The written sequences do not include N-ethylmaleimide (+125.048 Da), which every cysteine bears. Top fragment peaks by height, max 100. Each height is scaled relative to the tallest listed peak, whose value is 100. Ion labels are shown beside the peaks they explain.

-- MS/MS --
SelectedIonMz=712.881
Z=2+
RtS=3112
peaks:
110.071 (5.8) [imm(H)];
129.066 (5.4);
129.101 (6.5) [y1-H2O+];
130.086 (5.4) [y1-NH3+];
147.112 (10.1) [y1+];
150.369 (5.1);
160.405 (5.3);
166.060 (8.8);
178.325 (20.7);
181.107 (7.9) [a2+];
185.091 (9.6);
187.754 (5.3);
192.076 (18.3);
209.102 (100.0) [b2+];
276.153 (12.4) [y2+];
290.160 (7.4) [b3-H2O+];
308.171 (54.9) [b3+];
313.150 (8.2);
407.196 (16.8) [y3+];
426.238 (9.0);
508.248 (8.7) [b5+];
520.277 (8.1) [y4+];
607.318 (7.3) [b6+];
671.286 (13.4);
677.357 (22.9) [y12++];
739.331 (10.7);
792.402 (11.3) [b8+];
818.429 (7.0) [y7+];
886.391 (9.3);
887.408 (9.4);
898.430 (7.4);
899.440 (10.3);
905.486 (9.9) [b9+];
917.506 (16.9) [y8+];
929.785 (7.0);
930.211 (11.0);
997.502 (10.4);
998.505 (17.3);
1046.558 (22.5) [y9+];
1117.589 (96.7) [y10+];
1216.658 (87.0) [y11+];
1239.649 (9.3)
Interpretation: AHVAEVNALLMEK
Reliability: 99%
Formula: C62H105N17O19S; Theoretical neutral mass: 1423.7493 Da; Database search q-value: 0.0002; Neutral mass: 1423.747 Da; Order taken from the database: N7-A8

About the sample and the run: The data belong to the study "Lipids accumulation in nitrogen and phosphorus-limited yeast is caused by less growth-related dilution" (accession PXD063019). Organisms in this study: Yarrowia lipolytica and Rhodotorula toruloides. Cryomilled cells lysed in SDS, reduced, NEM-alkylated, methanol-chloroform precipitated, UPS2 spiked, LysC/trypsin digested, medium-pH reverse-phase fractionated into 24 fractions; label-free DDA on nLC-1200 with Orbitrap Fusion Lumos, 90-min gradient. Sample conditions: strain: IFO0880; material: cells; method: label-free data-dependent acquisition, Orbitrap Fusion Lumos. The protease used was trypsin. Method used for fragmentation: HCD.